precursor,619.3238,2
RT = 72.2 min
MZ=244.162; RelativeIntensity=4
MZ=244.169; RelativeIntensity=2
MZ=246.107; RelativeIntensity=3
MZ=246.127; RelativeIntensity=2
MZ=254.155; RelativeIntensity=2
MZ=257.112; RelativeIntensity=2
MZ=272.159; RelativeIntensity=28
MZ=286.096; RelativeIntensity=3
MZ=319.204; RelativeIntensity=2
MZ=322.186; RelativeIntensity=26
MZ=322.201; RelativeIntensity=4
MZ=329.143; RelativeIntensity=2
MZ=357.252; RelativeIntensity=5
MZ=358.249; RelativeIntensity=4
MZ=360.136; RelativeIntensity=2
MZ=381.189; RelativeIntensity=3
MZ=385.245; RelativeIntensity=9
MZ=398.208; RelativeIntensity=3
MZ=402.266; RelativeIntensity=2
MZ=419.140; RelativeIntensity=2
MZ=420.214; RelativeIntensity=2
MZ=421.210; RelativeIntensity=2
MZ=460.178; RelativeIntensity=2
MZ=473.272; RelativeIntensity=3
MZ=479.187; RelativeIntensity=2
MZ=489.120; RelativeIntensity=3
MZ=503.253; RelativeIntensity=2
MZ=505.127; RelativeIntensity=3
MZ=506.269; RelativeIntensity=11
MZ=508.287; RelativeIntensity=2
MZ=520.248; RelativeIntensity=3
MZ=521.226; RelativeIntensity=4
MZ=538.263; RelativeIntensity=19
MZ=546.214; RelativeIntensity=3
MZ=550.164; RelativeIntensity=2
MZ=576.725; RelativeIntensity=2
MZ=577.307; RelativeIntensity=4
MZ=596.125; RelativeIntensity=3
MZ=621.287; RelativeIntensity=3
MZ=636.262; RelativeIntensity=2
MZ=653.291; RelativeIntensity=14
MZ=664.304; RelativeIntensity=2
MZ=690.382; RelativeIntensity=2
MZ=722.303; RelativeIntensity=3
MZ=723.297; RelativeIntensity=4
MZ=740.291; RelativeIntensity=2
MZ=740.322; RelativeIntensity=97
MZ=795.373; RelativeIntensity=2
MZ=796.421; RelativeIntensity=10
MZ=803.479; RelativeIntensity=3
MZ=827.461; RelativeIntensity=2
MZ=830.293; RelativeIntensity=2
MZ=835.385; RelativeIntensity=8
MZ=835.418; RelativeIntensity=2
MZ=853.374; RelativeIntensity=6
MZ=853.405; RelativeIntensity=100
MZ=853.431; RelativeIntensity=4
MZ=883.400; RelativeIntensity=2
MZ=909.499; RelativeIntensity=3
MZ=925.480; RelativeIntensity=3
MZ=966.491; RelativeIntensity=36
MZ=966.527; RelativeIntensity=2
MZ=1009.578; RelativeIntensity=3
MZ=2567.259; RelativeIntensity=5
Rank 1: TGLILSDTDFR
ID confidence: confident
Alternative assignments: -
Modifications: none | Calculated monoisotopic mass: 1236.6350 Da | Mass error: -1.6 ppm | Bond coverage: 6 of 10
Ion assignments:
  322.19 y2
  538.26 y4
  653.29 y5
  740.32 y6
  853.41 y7
  966.49 y8
  272.16 b3
  385.25 b4
  520.25 y4-H2O
  636.26 y5-NH3
  723.30 y6-NH3
  357.25 a4
  419.14 SDTD internal

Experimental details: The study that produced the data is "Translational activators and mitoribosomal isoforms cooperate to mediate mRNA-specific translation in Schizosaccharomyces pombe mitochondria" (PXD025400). Sample: Schizosaccharomyces pombe 927. The sample: material: mitochondria; extract: anti-cMyc immunoprecipitate. Digestion protease: trypsin. The instrument was timsTOF Pro.